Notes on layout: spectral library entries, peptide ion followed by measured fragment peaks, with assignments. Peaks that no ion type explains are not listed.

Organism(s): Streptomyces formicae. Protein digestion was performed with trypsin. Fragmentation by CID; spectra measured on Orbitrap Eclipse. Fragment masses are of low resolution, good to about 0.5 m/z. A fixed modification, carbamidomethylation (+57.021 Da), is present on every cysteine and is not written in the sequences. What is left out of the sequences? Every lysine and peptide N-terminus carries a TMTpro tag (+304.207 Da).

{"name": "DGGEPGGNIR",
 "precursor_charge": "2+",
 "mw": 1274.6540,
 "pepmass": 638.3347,
 "MZ": [385.2, 420.3, 477.2, 534.2, 596.3, 613.4, 629.3, 663.3, 664.3, 817.4, 856.4, 857.4, 874.4, 971.4, 988.5, 1101.6, 1102.5],
 "height": [2, 56, 3, 4, 6, 100, 21, 98, 6, 2, 79, 8, 3, 5, 10, 15, 4],
 "ann": ["y3-NH3", "b1", "b2", "b3", "y6-NH3", "y6", "prec-H2O++", "b4", "b4 13C", "b6", "y9", "y9 13C", "b7", "b8-NH3", "b8", "b9", "b9 13C"]}
Est. probability: 99%

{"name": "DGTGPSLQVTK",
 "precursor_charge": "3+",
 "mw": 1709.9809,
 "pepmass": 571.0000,
 "MZ": [326.2, 451.3, 452.3, 466.8, 530.8, 538.4, 621.8, 630.8, 651.4, 652.4, 932.5, 933.5, 1060.6, 1061.5],
 "height": [5, 21, 4, 16, 47, 100, 4, 22, 13, 1, 6, 2, 13, 6],
 "ann": ["y3++", "y1", "y1 13C", "b7++", "b8++", "y7++", "b10-H2O++", "b10++", "y3", "y3 13C", "b7", "b7 13C", "b8", "b8 13C"]}
Est. probability: 95%

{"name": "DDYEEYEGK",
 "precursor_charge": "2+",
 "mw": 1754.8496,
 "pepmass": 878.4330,
 "MZ": [420.2, 451.3, 508.4, 535.2, 637.4, 698.3, 800.5, 827.4, 869.5, 929.6, 956.4, 1058.6, 1119.5, 1221.6, 1222.5, 1248.6, 1305.6, 1336.6],
 "height": [20, 40, 45, 65, 28, 20, 44, 26, 37, 25, 41, 15, 26, 100, 18, 77, 14, 42],
 "ann": ["b1", "y1", "y2", "b2", "y3", "b3", "y4", "b4", "prec-H2O++", "y5", "b5", "y6", "b6", "y7", "y7 13C", "b7", "b8", "y8"]}
Est. probability: 99%